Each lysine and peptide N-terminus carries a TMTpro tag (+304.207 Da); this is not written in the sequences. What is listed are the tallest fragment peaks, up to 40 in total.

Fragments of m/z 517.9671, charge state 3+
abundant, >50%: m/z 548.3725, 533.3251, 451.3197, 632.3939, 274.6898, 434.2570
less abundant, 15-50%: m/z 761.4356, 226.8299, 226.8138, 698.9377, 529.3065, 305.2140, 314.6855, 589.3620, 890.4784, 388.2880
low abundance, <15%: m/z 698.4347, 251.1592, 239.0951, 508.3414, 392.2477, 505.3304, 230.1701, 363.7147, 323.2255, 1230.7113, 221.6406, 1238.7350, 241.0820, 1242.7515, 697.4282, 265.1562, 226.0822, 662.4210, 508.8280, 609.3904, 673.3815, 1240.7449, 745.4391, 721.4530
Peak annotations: 451.32 (y1), 548.37 (y2), 274.69 (y2²⁺), 662.42 (y3), 434.26 (b1), 533.33 (b2), 632.39 (b3), 761.44 (b4), 890.48 (b5), 505.33 (a2), 305.21 (tag ion)
Peptide call: EVVEENPK [99%]
Modified residues: only the fixed ones
Monoisotopic mass: 1550.8801 Da
Precursor error: -0.4 ppm
Explained intensity: 59%
Cleavages seen: 7 of 7
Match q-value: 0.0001
Organism: Bdellovibrio bacteriovorus
Neutral mass: 1550.879 Da
Residues the ladder does not order: none

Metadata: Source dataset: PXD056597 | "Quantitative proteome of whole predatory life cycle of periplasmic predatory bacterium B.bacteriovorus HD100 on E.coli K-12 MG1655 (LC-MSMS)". The sample was obtained from Bdellovibrio bacteriovorus HD100. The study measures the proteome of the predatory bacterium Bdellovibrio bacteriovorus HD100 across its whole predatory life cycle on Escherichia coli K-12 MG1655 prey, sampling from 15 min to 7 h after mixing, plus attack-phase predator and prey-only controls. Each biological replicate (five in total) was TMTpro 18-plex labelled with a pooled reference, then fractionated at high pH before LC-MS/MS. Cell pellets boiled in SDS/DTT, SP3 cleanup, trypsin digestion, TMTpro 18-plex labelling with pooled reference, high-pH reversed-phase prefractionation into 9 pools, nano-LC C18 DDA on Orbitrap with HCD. Recorded for this sample: strain: HD100 and K-12 MG1655; material: cell pellet; genotype: wild type; medium: Ca/HEPES buffer. The protease here was trypsin. What were the spectra measured on? Orbitrap Fusion Lumos.